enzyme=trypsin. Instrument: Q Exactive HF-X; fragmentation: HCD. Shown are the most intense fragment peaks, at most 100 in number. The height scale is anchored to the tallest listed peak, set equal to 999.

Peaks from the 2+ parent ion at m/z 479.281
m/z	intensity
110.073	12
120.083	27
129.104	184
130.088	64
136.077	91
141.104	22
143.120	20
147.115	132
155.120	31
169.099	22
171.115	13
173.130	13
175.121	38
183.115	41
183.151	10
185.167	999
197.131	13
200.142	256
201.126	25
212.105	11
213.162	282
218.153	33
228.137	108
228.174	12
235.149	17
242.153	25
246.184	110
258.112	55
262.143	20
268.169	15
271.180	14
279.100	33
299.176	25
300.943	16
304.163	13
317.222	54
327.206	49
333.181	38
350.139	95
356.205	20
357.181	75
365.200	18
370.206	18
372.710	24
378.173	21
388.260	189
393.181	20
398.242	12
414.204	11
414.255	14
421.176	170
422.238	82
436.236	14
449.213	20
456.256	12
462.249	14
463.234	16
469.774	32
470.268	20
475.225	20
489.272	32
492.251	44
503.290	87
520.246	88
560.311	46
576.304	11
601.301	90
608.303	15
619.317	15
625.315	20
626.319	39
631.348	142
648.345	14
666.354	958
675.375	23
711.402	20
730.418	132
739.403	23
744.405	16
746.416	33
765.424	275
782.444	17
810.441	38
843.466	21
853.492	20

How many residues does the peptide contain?
The peptide is 10 residues long.

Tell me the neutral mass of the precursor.
First m/z − 1.00728, then × 2: 956.547 Da.

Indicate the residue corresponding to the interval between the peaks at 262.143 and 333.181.
The spacing comes out at 71.038. That corresponds to alanine (A), residue mass 71.037.

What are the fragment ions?
147.115 is y1, 262.143 is y2, 333.181 is y3, 489.272 is y5, 560.311 is y6, 631.348 is y7, 730.418 is y8, 228.137 is b2, 327.206 is b3, 398.242 is b4, 129.104 is y1-H2O, 130.088 is y1-NH3, 200.142 is a2, 470.268 is prec-H2O++

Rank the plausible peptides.
NLVAAGVADK, strong, 90%
Probable second peptide in the scan: IPAVQDSVK [z=2] - 246.184 is y2, 576.304 is y5, 675.375 is y6, 746.416 is y7, 810.441 is b8, 843.466 is y8